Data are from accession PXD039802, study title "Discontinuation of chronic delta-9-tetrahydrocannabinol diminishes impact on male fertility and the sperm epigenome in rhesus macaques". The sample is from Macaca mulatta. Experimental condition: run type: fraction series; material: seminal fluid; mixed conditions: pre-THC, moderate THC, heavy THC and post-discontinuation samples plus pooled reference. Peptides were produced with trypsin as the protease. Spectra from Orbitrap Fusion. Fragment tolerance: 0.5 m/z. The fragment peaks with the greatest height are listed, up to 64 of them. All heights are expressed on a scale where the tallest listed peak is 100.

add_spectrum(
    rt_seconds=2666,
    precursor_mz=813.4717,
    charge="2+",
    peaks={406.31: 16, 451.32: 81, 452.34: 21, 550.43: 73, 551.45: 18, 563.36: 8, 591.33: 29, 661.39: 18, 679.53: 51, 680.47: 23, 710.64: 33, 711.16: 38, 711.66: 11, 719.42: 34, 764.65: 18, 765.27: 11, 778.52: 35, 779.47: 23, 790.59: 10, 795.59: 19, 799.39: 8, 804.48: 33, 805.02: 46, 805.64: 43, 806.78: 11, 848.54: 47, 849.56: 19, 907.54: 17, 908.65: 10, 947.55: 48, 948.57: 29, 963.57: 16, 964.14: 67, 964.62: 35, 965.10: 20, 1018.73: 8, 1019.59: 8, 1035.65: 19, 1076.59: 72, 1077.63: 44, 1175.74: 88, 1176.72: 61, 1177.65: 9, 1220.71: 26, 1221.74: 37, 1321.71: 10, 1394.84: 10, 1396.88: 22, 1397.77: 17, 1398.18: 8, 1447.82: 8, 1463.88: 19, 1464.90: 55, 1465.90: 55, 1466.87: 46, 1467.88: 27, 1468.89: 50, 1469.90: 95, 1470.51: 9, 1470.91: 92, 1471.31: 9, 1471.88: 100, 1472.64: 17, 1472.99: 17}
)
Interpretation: (tmtpro)-TGQQEVEVK(tmtpro) (very high, 99%)
PTMs: a TMTpro tag on the N-terminus and a TMTpro tag on K9; Molecular formula: C58[13C]14H122N14[15N]4O23; Mass error: +0.4 ppm; Explained intensity: 46%; Bonds covered: 7 of 8; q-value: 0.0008; Observed mass: 1624.929 Da
Matched peaks:
* 406.31 = b1
* 451.32 = y1
* 452.34 = y1 13C
* 550.43 = y2
* 551.45 = y2 13C
* 563.36 = a3
* 591.33 = b3
* 661.39 = y3-H2O
* 679.53 = y3
* 680.47 = y3 13C
* 719.42 = b4
* 778.52 = y4
* 779.47 = y4 13C
* 804.48 = precursor-H2O^2
* 848.54 = b5
* 849.56 = b5 13C
* 907.54 = y5
* 908.65 = y5 13C
* 947.55 = b6
* 948.57 = b6 13C
* 1018.73 = y6-NH3
* 1035.65 = y6
* 1076.59 = b7
* 1077.63 = b7 13C
* 1175.74 = b8
* 1176.72 = b8 13C
* 1220.71 = y8